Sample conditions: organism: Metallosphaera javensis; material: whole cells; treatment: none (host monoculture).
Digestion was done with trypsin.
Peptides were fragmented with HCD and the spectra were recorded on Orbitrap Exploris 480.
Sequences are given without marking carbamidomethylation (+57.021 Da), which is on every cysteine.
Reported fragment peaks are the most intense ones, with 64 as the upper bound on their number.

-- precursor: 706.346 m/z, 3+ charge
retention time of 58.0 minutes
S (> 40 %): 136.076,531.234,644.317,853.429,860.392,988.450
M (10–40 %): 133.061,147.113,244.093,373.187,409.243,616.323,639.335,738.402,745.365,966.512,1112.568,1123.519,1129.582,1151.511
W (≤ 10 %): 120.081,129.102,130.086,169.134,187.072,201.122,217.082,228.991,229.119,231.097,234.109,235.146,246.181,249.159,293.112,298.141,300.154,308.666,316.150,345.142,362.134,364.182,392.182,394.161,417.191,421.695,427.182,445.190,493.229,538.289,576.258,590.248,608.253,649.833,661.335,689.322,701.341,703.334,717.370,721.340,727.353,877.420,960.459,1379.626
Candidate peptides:
- RMENITDQYIDVTEYVK (prob. 0.99)
PTMs: none; Explained intensity: 86%; Backbone bonds with an ion: 14 of 16; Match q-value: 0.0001
Marked peaks:
m/z 129.102: y1-H2O
m/z 130.086: y1-NH3
m/z 136.076: immonium Y
m/z 147.113: y1
m/z 201.122: VT internal
m/z 217.082: TD internal
m/z 229.119: ID internal
m/z 231.097: TE internal
m/z 244.093: EN internal
m/z 246.181: y2
m/z 293.112: EY internal
m/z 298.141: DVT-H2O internal
m/z 316.150: DVT internal
m/z 345.142: TDQ internal
m/z 364.182: b6-H2O(2+)
m/z 373.187: b6(2+)
m/z 392.182: YID internal
m/z 394.161: TEY internal
m/z 409.243: y3
m/z 417.191: b3
m/z 421.695: b7-H2O(2+)
m/z 445.190: DVTE internal
m/z 493.229: VTEY internal
m/z 531.234: b4
m/z 538.289: y4
m/z 576.258: b9(2+)
m/z 616.323: a5
m/z 639.335: y5
m/z 644.317: b5
m/z 717.370: a6
m/z 727.353: b6-H2O
m/z 738.402: y6
m/z 745.365: b6
m/z 853.429: y7
m/z 860.392: b7
m/z 960.459: a8
m/z 966.512: y8
m/z 988.450: b8
m/z 1123.519: a9
m/z 1129.582: y9
m/z 1151.511: b9
m/z 1379.626: b11